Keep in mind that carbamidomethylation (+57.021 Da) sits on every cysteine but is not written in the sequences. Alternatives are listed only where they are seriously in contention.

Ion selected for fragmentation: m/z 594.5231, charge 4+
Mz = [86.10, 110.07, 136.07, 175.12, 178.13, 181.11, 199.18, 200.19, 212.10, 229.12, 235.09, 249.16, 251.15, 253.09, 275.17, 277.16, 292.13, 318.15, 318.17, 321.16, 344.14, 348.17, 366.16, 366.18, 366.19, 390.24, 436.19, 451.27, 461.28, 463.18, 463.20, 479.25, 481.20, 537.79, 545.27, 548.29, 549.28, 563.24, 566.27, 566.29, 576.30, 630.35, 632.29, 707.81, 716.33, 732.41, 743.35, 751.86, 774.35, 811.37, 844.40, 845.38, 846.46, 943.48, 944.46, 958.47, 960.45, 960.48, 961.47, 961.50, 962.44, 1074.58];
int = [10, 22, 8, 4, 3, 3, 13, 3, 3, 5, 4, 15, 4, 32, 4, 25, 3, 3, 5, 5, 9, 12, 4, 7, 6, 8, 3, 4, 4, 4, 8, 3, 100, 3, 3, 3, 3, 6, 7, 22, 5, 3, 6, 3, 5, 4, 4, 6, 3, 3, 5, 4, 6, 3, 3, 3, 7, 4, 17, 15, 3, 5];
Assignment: YQEAAPNVANNTGPHAASCFGAK
Reliability: probable, 90%
Formula: C101H151N31O34S; Monoisotopic mass: 2374.0760 Da; Precursor mass error: -5.4 ppm; Intensity explained: 14%; Bonds covered: 7 of 22; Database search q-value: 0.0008; Source protein: Catenin delta-1 (CTNND1, O60716); Stretches of unproven order: Y1-Q2, E3-A5, P6-N7, N10-H15, A16-F20, G21-K23
Fragment annotation: 110.07 -> H immonium, 136.07 -> Y immonium, 275.17 -> y3, 292.13 -> b2, 563.24 -> b5, 707.81 -> y14-NH3++, 716.33 -> y14++, 751.86 -> y15++, 774.35 -> b7, 811.37 -> y8, 845.38 -> b17-NH3++, 944.46 -> b9

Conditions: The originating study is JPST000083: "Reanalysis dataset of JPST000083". The sample material stems from Homo sapiens. iPSC protein digest analysed without prefractionation on a two-meter monolithic silica C18 capillary column coupled to a TripleTOF 5600; data searched with ProteinPilot, X!Tandem and Comet against UniProt/Swiss-Prot human. Digested with trypsin. Data acquired on TripleTOF 5600.